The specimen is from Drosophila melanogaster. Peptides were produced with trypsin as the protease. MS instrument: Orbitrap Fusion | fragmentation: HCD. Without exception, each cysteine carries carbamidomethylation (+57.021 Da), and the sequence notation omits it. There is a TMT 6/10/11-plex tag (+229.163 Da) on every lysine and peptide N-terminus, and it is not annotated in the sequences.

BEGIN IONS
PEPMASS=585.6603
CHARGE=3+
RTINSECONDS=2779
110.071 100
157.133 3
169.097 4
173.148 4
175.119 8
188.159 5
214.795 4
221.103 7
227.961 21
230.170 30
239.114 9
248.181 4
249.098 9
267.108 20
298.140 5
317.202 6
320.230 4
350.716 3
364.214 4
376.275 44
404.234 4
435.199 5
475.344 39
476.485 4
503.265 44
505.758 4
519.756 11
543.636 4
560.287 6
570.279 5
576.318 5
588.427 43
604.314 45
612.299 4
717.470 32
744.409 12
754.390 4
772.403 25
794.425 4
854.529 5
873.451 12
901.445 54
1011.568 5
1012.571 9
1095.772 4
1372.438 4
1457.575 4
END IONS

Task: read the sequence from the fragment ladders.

Neutral precursor mass: 1753.959 Da, from m/z 585.6603 at charge 3+.

y series | from C-terminus | start H2O + H+ (19.018):
y1 376.275: +357.257 = K(+229.16)
y2 475.344: +99.069 = V
y3 588.427: +113.083 = L/I
y4 717.470: +129.043 = E
y5 854.529: +137.059 = H
Difference between MH+ and the last y ion: 900.44 = an unassigned stretch

b series (read from the N-terminus; start 1.007, a proton):
b1 317.202: +316.195 = S with the terminal +229.16
b? 503.265: +186.063 = a gap consistent with W, or A + D, or E + G
b? 604.314: +101.049 = T
b? 772.403: +168.089 = a gap consistent with A + P
b? 901.445: +129.042 = E

That gives S[186.063 Da]T[168.089 Da]EHELVK; these steps do not settle the rest. Mass does not tell L from I, so L stands for either.

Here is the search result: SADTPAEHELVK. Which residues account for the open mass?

AD weighs 186.064, for the gap of 186.063.
PA weighs 168.090, for the gap of 168.089.
Whole peptide: calculated 1753.962 Da, measured 1753.959.

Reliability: near certain
Fragment ions: {"Imm-H": 110.071, "b7": 901.445, "b4": 604.314, "b3": 503.265, "y1": 376.275, "y3": 588.427, "y2": 475.344, "y4": 717.470, "cleaved tag": 230.170, "b6": 772.403, "internal-EH": 267.108, "a6": 744.409, "a7": 873.451, "b8++": 519.756, "internal-EH-H2O": 249.098, "internal-EH-CO": 239.114, "b1": 317.202, "a4": 576.318, "y5": 854.529, "internal-PAEH": 435.199, "internal-PAE": 298.140, "internal-PA": 169.097, "b6-H2O": 754.390}